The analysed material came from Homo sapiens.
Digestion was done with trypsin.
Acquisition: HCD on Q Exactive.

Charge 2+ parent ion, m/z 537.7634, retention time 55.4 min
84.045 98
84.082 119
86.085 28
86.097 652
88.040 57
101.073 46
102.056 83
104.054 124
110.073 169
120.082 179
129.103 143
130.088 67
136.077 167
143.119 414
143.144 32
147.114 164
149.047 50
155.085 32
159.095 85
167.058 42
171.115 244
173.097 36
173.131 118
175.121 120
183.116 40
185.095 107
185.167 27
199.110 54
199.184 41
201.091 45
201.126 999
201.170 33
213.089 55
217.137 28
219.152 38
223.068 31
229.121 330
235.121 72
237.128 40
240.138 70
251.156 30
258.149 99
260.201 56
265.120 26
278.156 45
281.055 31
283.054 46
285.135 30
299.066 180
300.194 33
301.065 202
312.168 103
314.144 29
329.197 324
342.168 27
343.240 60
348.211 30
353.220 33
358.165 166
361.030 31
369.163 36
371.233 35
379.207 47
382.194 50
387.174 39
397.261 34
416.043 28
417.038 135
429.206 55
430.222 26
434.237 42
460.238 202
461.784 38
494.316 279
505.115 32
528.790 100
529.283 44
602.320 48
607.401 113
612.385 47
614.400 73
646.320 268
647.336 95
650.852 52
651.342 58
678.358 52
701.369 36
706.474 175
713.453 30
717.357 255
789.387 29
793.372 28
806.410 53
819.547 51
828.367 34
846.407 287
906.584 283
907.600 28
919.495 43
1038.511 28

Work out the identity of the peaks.
y1 +R	175.121
y3 +PG	329.197
y4 +M	460.238
y5 +W	646.320
y6 +A	717.357
y7 +E	846.407
b2 +DI	229.121
b3 +E	358.165
b4 +A	429.206
y3-NH3	312.168
a1	88.040
a2	201.126
immonium E-H2O	84.045
immonium L/I	86.097
immonium E	102.056
immonium M	104.054
immonium W	159.095

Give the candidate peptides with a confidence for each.
DIEAWMPGR
P(correct): 99%
Alternative assignments: none close

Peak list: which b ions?
b2, b3 and b4.